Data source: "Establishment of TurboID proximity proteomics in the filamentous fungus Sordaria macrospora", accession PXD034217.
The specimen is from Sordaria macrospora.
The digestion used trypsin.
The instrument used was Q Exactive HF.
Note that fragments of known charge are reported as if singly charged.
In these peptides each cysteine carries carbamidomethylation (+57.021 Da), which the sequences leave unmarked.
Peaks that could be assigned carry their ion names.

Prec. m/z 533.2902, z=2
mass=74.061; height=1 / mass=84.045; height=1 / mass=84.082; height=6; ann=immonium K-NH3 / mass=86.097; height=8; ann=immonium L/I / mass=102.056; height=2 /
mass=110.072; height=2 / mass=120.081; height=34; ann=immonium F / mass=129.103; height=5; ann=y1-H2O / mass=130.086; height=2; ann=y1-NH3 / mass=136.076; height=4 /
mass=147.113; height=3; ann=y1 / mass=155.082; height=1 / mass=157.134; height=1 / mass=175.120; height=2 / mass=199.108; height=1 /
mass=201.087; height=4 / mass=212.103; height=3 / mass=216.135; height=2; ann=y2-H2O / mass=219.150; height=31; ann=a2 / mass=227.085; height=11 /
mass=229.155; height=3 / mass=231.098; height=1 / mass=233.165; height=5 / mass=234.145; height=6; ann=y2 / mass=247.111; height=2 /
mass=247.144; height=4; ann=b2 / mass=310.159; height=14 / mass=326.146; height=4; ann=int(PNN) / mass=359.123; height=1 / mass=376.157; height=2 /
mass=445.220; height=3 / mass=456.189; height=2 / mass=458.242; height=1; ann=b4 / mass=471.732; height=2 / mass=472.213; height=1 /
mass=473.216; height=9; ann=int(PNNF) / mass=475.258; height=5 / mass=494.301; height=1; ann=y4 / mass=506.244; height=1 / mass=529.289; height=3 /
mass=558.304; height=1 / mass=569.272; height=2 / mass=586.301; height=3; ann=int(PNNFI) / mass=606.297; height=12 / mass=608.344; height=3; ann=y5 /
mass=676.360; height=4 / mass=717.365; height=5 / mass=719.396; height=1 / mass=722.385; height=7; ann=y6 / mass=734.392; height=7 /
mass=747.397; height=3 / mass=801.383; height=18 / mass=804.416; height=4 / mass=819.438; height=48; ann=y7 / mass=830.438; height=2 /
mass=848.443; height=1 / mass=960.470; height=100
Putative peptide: FVPNNFISK [0.99]
PTMs: none
Chemical formula: C51H76N12O13
Calculated mass: 1064.5655 Da
Share of listed intensity explained: 42%
Bonds covered: 6 of 8
Observed mass: 1064.566 Da